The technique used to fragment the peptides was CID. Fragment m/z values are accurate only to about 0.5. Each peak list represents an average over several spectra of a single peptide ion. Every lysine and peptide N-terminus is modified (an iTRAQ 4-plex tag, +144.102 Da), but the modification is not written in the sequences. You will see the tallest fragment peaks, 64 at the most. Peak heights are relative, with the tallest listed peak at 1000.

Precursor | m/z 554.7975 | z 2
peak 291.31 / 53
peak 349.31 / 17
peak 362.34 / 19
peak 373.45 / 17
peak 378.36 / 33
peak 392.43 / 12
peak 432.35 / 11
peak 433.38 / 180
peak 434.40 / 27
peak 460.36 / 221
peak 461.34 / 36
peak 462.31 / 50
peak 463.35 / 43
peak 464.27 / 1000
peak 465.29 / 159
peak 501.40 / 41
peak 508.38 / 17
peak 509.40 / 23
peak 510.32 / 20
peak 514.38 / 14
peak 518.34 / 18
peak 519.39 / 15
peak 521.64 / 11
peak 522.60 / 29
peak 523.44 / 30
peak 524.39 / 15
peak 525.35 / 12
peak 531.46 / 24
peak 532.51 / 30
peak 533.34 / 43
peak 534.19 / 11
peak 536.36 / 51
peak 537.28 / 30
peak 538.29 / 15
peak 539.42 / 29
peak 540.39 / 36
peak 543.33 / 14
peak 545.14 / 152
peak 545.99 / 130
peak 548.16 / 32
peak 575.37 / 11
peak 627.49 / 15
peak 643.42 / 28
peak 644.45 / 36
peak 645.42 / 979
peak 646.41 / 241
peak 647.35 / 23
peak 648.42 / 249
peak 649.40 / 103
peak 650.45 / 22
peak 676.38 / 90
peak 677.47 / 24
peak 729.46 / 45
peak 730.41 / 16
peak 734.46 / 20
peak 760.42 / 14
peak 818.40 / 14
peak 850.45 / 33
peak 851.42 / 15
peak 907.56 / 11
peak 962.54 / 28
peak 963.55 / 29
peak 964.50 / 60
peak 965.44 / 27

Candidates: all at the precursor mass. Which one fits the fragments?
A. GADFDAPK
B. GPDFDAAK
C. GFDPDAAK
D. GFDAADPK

Answer: C

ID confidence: 99%
Ion assignments: {"291.31": "y1+", "433.38": "y3+", "434.40": "y3+ isotope", "464.27": "b3+", "465.29": "b3+ isotope", "533.34": "a4+", "645.42": "y5+", "646.41": "y5+ isotope", "648.42": "a5+", "676.38": "b5+", "677.47": "b5+ isotope", "729.46": "b6-H2O+", "730.41": "b6-H2O+ isotope"}